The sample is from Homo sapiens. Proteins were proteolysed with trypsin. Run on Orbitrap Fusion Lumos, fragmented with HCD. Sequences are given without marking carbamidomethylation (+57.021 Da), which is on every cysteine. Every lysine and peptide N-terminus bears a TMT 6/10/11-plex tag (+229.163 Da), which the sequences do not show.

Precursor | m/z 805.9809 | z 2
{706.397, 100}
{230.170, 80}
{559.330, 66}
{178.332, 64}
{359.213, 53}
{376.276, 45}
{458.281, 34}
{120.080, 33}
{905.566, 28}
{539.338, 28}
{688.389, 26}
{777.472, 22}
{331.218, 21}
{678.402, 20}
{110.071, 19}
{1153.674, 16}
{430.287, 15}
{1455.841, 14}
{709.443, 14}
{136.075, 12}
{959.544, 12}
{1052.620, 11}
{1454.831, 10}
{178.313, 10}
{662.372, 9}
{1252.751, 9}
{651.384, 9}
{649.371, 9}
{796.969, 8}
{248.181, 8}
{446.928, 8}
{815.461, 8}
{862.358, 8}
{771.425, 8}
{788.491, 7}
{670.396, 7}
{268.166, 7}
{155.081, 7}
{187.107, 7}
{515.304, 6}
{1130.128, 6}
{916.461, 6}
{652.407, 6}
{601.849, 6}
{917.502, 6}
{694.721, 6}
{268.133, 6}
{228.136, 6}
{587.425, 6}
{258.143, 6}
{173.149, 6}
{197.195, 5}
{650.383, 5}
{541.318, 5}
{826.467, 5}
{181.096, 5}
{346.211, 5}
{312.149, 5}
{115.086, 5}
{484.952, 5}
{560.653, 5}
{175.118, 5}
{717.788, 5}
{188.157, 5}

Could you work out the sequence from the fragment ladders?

A neutral mass of 1609.947 Da follows from the precursor at m/z 805.9809 with charge 2+.

Start at 19.018 (water plus a proton) and follow the y series from the C-terminus:
y1 376.276: +357.258 = K(+229.16)
y2 539.338: +163.062 = Y
y4 709.443: +170.105 = maybe A + V, or G + L/I; order not shown
y6 905.566: +196.123 = maybe P + V; order not shown
y8 1153.674: +248.108 = maybe F + T; order not shown
y9 1252.751: +99.077 = V
From: last y ion; to: whole peptide (MH+); difference: 358.20 = E with the terminal +229.16

b series, read from the N-terminus, beginning at a proton (1.007):
b1 359.213: +358.206 = E with the terminal +229.16
b2 458.281: +99.068 = V
b3 559.330: +101.049 = T
b4 706.397: +147.067 = F
b? 959.544: +253.147 = maybe P + R; order not shown
The last b ion falls 633.40 short of MH+ minus water, which corresponds to residues not identified by this step

b 959.544 plus y 709.443 differs from the neutral mass plus two protons by 57.03 = G
b 959.544 plus y 539.338 differs from the neutral mass plus two protons by 113.08 = L/I

Partial sequence: EVTF[gap 196.123]GLYK. L = Leu or Ile.

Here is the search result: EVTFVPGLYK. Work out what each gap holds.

196.123 Da is VP, whose residues add up to 196.121.
Calculated mass 1609.949 Da; observed 1609.947 Da.

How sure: 99%
Fragment assignments: F immonium (120.080), Y immonium (136.075), internal PG (155.081), cleaved tag (230.170), internal PGL (268.166), a1 (331.218), b1 (359.213), y1 (376.276), a2 (430.287), b2 (458.281), y2 (539.338), b3-H2O (541.318), b3 (559.330), a4 (678.402), b4-H2O (688.389), b4 (706.397), y4 (709.443), parent-H2O^2+ (796.969), y6 (905.566), b7 (959.544), y8 (1153.674), y9 (1252.751)